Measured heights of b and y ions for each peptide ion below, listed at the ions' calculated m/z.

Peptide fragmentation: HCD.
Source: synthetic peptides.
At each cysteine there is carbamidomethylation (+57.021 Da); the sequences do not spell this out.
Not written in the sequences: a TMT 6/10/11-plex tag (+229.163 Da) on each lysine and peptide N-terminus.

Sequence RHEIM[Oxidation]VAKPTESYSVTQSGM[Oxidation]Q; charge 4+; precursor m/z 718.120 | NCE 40
```
147.08[811] <y1>
294.11[415] <y2>
326.69[189] <b3 2+>
351.13[113] <y3>
383.23[38] <b4 2+>
386.27[113] <b1>
456.75[132] <b5 2+>
480.62[151] <b8 3+>
506.28[75] <b6 2+>
589.67[339] <b11 3+>
618.68[490] <b12 3+>
652.37[151] <b3>
673.04[565] <b13 3+>
702.05[999] <b14 3+>
720.43[396] <b8 2+>
735.07[302] <b15 3+>
768.75[151] <b16 3+>
811.44[75] <b17 3+>
840.45[113] <b18 3+>
884.00[75] <b11 2+>
927.52[132] <b12 2+>
1009.05[94] <b13 2+>
1011.56[434] <b6>
1052.57[302] <b14 2+>
1102.10[151] <b15 2+>
```

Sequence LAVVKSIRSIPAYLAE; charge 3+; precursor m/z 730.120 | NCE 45
```
148.06[999] <y1>
219.10[659] <y2>
343.25[599] <b1>
414.29[569] <b2>
485.35[260] <b5 2+>
513.36[370] <b3>
528.86[240] <b6 2+>
585.40[200] <b7 2+>
612.43[140] <b4>
663.33[20] <y6>
663.46[170] <b8 2+>
706.97[210] <b9 2+>
763.51[240] <b10 2+>
812.04[230] <b11 2+>
847.56[320] <b12 2+>
929.09[60] <b13 2+>
969.69[30] <b5>
1169.80[20] <b7>
```

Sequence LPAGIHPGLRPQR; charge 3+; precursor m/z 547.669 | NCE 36
```
175.12[340] <y1>
343.25[460] <b1>
400.23[130] <y3>
409.76[120] <b6 2+>
412.25[330] <y7 2+>
458.28[20] <b7 2+>
480.78[100] <y8 2+>
486.80[20] <b8 2+>
511.34[30] <b3>
537.32[20] <y9 2+>
543.34[20] <b9 2+>
556.33[10] <y4>
565.83[50] <y10 2+>
568.37[310] <b4>
601.35[70] <y11 2+>
621.39[50] <b10 2+>
649.88[999] <y12 2+>
681.45[539] <b5>
726.44[40] <y6>
733.94[100] <b12 2+>
818.51[110] <b6>
823.49[260] <y7>
960.55[30] <y8>
```

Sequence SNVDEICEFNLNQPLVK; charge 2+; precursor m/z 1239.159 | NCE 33
```
317.20[70] <b1>
376.28[829] <y1>
431.25[130] <b2>
475.34[280] <y2>
530.31[160] <b3>
588.43[30] <y3>
645.34[500] <b4>
685.48[999] <y4>
774.38[370] <b5>
813.54[120] <y5>
887.47[280] <b6>
927.58[150] <y6>
1040.67[70] <y7>
1047.50[100] <b7>
1154.71[60] <y8>
1176.54[140] <b8>
1301.78[60] <y9>
1323.61[70] <b9>
1430.82[10] <y10>
1437.65[70] <b10>
1550.74[30] <b11>
1590.85[30] <y11>
1664.78[20] <b12>
1792.84[30] <b13>
```

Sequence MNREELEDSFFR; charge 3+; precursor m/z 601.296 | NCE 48
```
175.12[999] <y1>
316.18[140] <b3 2+>
322.19[170] <y2>
336.16[10] <y5 2+>
361.21[380] <b1>
380.70[80] <b4 2+>
445.22[300] <b5 2+>
469.26[70] <y3>
475.25[230] <b2>
501.77[60] <b6 2+>
556.29[519] <y4>
566.29[130] <b7 2+>
623.80[370] <b8 2+>
631.35[20] <b3>
667.32[30] <b9 2+>
671.31[110] <y5>
800.36[80] <y6>
889.44[20] <b5>
913.44[50] <y7>
1042.48[30] <y8>
1171.53[20] <y9>
1246.59[30] <b8>
```

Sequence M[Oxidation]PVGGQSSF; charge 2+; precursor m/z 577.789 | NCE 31
```
166.09[539] <y1>
253.12[460] <y2>
377.21[440] <b1>
573.33[999] <b3>
630.35[480] <b4>
687.37[559] <b5>
815.43[659] <b6>
902.46[330] <b7>
989.49[110] <b8>
```

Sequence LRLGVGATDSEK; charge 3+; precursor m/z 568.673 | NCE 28
```
376.28[182] <y1>
499.32[91] <b8 2+>
556.83[999] <b9 2+>
592.35[454] <y3>
```